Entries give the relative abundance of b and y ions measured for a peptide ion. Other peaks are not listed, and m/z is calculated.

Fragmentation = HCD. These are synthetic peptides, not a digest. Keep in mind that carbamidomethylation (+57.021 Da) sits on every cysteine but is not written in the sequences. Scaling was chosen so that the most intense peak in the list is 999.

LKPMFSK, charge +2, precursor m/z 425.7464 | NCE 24
234.1448	20	y2
242.1863	170	b2
305.1569	50	y5++
369.2044	50	y6++
381.2133	60	y3
512.2537	20	y4
609.3065	999	y5
737.4014	20	y6

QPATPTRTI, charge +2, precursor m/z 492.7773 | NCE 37
132.1019	20	y1
233.1496	30	y2
294.1792	130	y5++
376.7061	60	b7++
389.2507	40	y3
427.2299	270	b8++
490.2984	110	y4
587.3511	999	y5
688.3988	130	y6
759.4359	440	y7
856.4887	40	y8

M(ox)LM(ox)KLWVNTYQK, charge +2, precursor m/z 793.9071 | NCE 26
147.1128	320	y1
261.1267	280	b2
275.1714	320	y2
408.1621	340	b3
438.2347	210	y3
536.2571	190	b4
539.2824	230	y4
575.2934	200	b9++
649.3412	400	b5
653.3253	539	y5
663.8474	579	y10++
752.3937	589	y6
835.4205	220	b6
934.4889	260	b7
938.4730	999	y7
1048.5319	80	b8
1051.5571	669	y8
1179.6521	310	y9
1312.6428	200	b10
1326.6875	80	y10

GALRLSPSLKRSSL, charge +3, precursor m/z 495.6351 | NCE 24
444.2691	666	y8++
590.3621	999	y5
598.3671	666	b6

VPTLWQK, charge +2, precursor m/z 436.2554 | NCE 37
147.1128	290	y1
197.1284	170	b2
275.1714	529	y2
298.1761	40	b3
386.7213	440	y6++
411.2602	10	b4
461.2507	849	y3
574.3348	529	y4
675.3824	999	y5
772.4352	280	y6

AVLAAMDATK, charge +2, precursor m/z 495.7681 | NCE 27
147.1128	20	y1
171.1128	519	b2
248.1605	30	y2
284.1969	220	b3
319.1976	50	y3
355.2340	60	b4
410.7153	160	y8++
434.2245	60	y4
565.2650	160	y5
636.3021	629	y6
707.3392	809	y7
820.4233	999	y8

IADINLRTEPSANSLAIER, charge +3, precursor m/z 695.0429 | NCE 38
175.1190	732	y1
185.1284	593	b2
300.1554	627	b3
304.1616	105	y2
417.2456	151	y3
488.2827	558	y4
527.2824	58	b5
529.2855	81	y10++
601.3668	314	y5
640.3665	12	b6
688.3988	360	y6
722.3812	93	y13++
778.9232	221	y14++
796.4676	35	b7
798.4230	46	b15++
802.4418	407	y7
835.9446	465	y15++
873.4789	244	y8
892.4867	883	y16++
897.5153	46	b8
950.0002	999	y17++
960.5109	232	y9
985.5187	918	y18++
1026.5579	232	b9
1057.5636	709	y10
1186.6062	105	y11
1210.6426	35	b11
1287.6539	186	y12

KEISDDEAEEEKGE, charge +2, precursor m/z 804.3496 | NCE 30
205.0819	104	y2
258.1448	375	b2
333.1768	624	y3
371.2289	999	b3
458.2609	104	b4
462.2195	375	y4
573.2878	208	b5
591.2620	229	y5
688.3148	146	b6
702.3123	104	b12++
720.3046	208	y6
730.8230	208	b13++
791.3417	271	y7
817.3574	125	b7
888.3945	125	b8
920.3843	187	y8
1017.4371	146	b9
1035.4113	271	y9
1146.4797	229	b10
1150.4382	208	y10
1237.4702	999	y11
1275.5223	354	b11
1350.5543	770	y12